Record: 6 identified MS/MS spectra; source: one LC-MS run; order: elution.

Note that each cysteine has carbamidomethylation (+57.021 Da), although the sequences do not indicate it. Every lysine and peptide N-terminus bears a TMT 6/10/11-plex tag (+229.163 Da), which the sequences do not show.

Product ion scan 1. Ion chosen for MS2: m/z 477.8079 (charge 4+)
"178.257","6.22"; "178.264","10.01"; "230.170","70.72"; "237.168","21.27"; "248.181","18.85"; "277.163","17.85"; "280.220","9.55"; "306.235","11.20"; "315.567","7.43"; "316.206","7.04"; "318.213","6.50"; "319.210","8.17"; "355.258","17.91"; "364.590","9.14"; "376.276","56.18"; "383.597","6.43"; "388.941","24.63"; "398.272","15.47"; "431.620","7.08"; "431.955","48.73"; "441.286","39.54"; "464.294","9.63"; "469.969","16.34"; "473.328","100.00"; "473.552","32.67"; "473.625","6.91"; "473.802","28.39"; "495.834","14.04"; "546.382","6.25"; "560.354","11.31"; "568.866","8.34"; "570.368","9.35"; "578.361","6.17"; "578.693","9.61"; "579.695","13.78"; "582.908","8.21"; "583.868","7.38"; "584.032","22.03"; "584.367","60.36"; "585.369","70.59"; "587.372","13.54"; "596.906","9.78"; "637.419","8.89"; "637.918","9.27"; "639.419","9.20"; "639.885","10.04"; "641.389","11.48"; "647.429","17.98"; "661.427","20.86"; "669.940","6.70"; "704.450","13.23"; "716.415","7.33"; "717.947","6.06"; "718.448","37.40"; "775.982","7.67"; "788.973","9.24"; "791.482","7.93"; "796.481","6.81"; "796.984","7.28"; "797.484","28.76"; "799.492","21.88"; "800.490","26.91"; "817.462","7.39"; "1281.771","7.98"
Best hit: KKFTENPK
Reliability: 99%
Mods: only the fixed ones
Elemental formula: C77[13C]16H154N16[15N]4O21
Theoretical neutral mass: 1907.2016 Da
Cleavages seen: 6 of 7
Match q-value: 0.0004
Assigned peaks:
473.328  y2
230.170  intact tag
376.276  y1
441.286  b5(3+)
718.448  b6(2+)
473.552  prec-17(4+)
473.802  prec-17(4+)+i
237.168  y2(2+)
661.427  b5(2+)
398.272  b4(3+)
587.372  y3
596.906  b4(2+)
364.590  b3(3+)
315.567  b2(3+)
817.462  y5
716.415  y4
546.382  b3(2+)

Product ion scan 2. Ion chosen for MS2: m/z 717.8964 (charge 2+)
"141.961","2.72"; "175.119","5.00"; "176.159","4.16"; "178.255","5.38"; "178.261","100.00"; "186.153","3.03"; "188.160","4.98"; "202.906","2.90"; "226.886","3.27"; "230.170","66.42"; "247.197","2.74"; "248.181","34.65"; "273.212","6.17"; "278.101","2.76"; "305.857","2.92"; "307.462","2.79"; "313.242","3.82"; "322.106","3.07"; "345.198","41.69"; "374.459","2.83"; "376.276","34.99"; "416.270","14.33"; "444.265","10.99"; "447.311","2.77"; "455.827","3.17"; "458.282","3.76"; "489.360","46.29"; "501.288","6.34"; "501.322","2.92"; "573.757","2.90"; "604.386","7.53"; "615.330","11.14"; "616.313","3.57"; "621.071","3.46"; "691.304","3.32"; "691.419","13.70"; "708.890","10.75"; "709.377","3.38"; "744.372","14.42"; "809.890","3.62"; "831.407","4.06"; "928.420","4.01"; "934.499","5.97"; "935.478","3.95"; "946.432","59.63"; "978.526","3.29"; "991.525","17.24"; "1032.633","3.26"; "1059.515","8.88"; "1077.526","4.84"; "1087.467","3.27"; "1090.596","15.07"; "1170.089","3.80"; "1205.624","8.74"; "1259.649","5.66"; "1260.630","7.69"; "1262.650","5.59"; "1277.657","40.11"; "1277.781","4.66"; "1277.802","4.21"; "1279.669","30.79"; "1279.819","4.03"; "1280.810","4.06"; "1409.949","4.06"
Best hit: DVGNESDIK
Reliability: 99%
Mods: only the fixed ones
Elemental formula: C55[13C]8H105N13[15N]2O22
Theoretical neutral mass: 1433.7768 Da
Cleavages seen: 8 of 8
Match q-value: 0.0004
From protein: 2-5A-dependent ribonuclease isoform X1 (Rnasel, A0A9J7G143)
Organism: Cricetulus griseus
Assigned peaks:
230.170  intact tag
946.432  b7
489.360  y2
345.198  b1
376.276  y1
991.525  y7
1090.596  y8
744.372  b5
416.270  a2
691.419  y4
615.330  b4
444.265  b2
708.890  prec-18(2+)
1059.515  b8
604.386  y3
501.288  b3
934.499  y6
831.407  b6
928.420  b7-18
709.377  prec-17(2+)

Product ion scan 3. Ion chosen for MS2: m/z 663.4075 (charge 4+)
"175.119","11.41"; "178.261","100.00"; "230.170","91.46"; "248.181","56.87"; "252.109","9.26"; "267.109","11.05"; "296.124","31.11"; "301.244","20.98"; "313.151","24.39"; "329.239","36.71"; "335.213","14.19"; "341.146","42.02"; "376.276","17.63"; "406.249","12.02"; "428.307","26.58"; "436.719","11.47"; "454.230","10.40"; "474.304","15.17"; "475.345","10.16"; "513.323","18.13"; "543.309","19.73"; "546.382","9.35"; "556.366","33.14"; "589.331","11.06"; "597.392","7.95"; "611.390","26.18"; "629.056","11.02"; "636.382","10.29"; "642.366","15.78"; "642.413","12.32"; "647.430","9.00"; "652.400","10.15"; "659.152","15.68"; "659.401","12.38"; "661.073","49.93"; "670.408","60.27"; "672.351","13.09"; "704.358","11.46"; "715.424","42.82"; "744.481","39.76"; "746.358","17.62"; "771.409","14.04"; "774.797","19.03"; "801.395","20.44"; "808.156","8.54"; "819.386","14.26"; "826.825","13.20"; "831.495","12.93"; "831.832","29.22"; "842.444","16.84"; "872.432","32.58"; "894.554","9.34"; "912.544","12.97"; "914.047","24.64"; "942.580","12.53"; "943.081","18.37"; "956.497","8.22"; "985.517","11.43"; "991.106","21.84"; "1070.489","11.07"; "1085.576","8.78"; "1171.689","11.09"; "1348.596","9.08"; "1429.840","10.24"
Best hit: VVQNPPKPVMTTRPTAVK
Reliability: 99%
Mods: only the fixed ones
Elemental formula: C111[13C]12H211N28[15N]3O30S
Theoretical neutral mass: 2649.5972 Da
Cleavages seen: 11 of 17
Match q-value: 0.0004
Assigned peaks:
230.170  intact tag
670.408  b4
661.073  y14(3+)
715.424  y11(2+)
744.481  y5
329.239  b1
556.366  b3
428.307  b2
611.390  b7(2+)
991.106  y14(2+)
301.244  a1
774.797  y17(3+)
943.081  y13(2+)+i
376.276  y1
659.152  prec-17(4+)
942.580  y13(2+)
659.401  prec-17(4+)+i
642.413  a4
636.382  b13(3+)
1429.840  y11
475.345  y2
652.400  b4-18
546.382  y3
647.430  y4

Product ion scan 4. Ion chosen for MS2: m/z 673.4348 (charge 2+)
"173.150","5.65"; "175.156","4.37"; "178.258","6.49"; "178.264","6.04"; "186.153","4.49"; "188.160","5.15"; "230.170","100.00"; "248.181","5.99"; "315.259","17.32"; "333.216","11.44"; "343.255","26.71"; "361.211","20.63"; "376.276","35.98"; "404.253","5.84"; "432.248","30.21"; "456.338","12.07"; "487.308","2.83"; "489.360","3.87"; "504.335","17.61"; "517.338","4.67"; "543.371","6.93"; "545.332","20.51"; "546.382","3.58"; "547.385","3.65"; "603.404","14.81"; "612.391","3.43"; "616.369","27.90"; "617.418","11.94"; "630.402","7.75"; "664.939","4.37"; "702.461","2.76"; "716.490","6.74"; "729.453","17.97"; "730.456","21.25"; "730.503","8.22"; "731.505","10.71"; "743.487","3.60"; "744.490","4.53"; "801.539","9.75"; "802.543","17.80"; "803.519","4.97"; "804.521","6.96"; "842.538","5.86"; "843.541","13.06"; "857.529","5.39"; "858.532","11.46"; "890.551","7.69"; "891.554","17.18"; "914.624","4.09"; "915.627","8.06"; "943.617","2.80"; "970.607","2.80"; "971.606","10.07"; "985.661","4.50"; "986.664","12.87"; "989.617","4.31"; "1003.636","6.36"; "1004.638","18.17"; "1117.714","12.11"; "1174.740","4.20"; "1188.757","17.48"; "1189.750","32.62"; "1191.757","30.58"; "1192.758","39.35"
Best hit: MAIALLQK
Reliability: 99%
Mods: only the fixed ones
Elemental formula: C56[13C]8H114N12[15N]2O14S
Theoretical neutral mass: 1344.8569 Da
Cleavages seen: 7 of 7
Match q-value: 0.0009
Assigned peaks:
230.170  intact tag
376.276  y1
432.248  b2
616.369  b4
361.211  b1
545.332  b3
729.453  b5
504.335  y2
617.418  y3
333.216  a1
801.539  y5
730.503  y4
842.538  b6
404.253  a2
517.338  a3
985.661  y7
914.624  y6
487.308  y2-17
Probably co-isolated: LLSSLGGIK, charge 2, m/z 673.45; its peaks: b2 456.338, y2 489.360, b3 543.371, y3 546.382, y4 603.404, b4 630.402, y5 716.490, b5 743.487, y6 803.519, b7 857.529, y7 890.551, y8 1003.636

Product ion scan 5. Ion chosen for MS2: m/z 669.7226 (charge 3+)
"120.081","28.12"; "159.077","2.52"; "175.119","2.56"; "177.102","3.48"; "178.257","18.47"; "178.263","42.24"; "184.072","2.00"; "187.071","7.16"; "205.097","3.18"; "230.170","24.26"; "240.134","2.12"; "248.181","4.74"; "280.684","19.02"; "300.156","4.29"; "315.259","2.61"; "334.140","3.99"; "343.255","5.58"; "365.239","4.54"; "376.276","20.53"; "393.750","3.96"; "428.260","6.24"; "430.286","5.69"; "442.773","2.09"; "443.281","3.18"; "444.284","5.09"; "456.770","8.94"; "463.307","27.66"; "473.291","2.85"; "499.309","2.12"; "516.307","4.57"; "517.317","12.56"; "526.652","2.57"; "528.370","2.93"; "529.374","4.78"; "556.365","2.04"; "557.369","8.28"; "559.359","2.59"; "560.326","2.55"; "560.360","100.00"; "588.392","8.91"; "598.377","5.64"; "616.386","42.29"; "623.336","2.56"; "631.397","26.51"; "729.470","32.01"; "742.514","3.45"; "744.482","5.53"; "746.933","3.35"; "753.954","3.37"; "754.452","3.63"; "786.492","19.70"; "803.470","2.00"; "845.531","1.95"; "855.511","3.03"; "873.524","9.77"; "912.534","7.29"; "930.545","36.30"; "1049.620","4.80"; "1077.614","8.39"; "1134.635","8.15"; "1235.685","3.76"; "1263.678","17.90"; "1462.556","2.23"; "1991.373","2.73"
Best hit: LSSVLGSGFGELAPSK
Reliability: 99%
Mods: only the fixed ones
Elemental formula: C85[13C]8H153N19[15N]2O27
Theoretical neutral mass: 2006.1454 Da
Cleavages seen: 15 of 15
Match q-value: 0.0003
Assigned peaks:
560.360  y3
616.386  b4
930.545  b8
729.470  b5
120.081  Imm-F
463.307  y2
631.397  y4
230.170  intact tag
376.276  y1
786.492  b6
280.684  y3(2+)
1263.678  b11
517.317  b3
873.524  b7
456.770  y7-18(2+)
588.392  a4
1077.614  b9
1134.635  b10
912.534  b8-18
187.071  internal-GE
428.260  y6-18(2+)
430.286  b2
598.377  b4-18
343.255  b1
744.482  y5
1049.620  a9
300.156  internal-GEL
334.140  internal-FGE
1235.685  a11
177.102  internal-GF-28
205.097  internal-GF
855.511  b7-18
315.259  a1
159.077  internal-GE-28
499.309  b3-18
845.531  a7

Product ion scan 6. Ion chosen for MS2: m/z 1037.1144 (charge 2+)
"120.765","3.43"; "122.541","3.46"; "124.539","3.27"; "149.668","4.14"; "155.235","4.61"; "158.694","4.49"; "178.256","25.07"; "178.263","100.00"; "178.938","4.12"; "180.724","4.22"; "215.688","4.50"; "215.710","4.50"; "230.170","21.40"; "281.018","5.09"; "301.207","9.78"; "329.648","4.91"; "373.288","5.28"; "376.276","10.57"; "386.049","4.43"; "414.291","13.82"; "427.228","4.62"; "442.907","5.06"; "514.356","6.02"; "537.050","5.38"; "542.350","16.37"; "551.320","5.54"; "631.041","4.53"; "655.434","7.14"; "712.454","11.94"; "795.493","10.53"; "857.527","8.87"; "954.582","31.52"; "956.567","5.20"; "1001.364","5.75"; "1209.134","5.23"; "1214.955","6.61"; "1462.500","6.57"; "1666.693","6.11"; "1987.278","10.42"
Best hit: ALQLGM[Oxidation]LFPPAEALK
Reliability: 99%
Mods: oxidation on M6
Elemental formula: C91[13C]8H163N19[15N]2O24S
Theoretical neutral mass: 2072.2110 Da
Cleavages seen: 8 of 14
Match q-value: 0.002
Assigned peaks:
954.582  y7
230.170  intact tag
542.350  b3
414.291  b2
712.454  b5
376.276  y1
795.493  b6-64
301.207  b1
857.527  y6
655.434  b4
514.356  a3

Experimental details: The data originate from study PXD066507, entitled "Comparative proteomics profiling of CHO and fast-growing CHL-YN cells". The sample originates from Cricetulus griseus. The sample: tmt channels: CHO-K1-IgG cells, CHL-YN-IgG cells, lung tissue (triplicates); fraction: 23. Protease for the digest: trypsin. For these measurements the instrument was Orbitrap Fusion Lumos and fragmentation was done by HCD.